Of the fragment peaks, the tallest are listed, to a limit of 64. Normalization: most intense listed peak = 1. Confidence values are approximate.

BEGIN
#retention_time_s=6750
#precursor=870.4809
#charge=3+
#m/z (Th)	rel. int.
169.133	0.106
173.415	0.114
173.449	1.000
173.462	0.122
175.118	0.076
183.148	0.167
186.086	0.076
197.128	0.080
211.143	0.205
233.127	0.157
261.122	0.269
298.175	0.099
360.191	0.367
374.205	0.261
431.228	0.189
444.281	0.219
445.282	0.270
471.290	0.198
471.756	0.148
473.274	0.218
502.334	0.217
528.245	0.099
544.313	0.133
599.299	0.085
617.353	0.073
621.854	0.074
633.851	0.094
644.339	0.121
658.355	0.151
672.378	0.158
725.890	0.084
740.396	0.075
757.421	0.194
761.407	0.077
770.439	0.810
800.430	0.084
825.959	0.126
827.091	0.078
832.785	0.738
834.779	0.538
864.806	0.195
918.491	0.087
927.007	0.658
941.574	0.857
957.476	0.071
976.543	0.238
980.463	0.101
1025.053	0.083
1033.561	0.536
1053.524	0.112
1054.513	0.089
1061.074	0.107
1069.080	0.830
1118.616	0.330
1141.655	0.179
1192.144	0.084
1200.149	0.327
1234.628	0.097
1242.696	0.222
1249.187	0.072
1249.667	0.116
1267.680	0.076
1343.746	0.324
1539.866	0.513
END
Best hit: IPYVANVNAQPVTTAEPVKDLLTR
Confidence: secure
Mods: none | Molecular formula: C117H193N31O36 | Calculated monoisotopic mass: 2608.4225 Da | Precursor error: -0.6 ppm | Explained intensity: 77% | Bonds covered: 15 of 23 | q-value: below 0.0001 | Observed mass: 2608.421 Da
Fragment ions: y8 (941.574), y20 2+ (1069.080), y14 2+ (770.439), y23 3+ (832.785), y17 2+ (927.007), y19 2+ (1033.561), y14 (1539.866), int PYV (360.191), y21 2+ (1118.616), y22 2+ (1200.149), y12 (1343.746), a4 (445.282), int PY (261.122), b3 (374.205), y18 2+ (976.543), y11 (1242.696), b4 (473.274), y4 (502.334), b2 (211.143), y8 2+ (471.290), prec-NH3 3+ (864.806), b7 (757.421), int PYVA (431.228), y10 (1141.655), a2 (183.148), y12 2+ (672.378), int PY-CO (233.127), b6 (658.355), b5 (544.313), y15-NH3 2+ (825.959), int PYVANV (644.339), b10-NH3 (1053.524), int PV-CO (169.133), int PVT (298.175), y17-NH3 2+ (918.491), int PVTTAE (599.299), y22 3+ (800.430), y19-NH3 2+ (1025.053), int PV (197.128), y1 (175.118), int AN (186.086), b7-NH3 (740.396), y11 2+ (621.854), y5 (617.353)

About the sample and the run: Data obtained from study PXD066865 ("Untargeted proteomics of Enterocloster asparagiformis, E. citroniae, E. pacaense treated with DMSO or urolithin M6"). Recorded for this sample: material: cell lysate; treatment: vehicle (DMSO); time: 4 h. Cleavage enzyme: trypsin. Spectrometer: Orbitrap Fusion.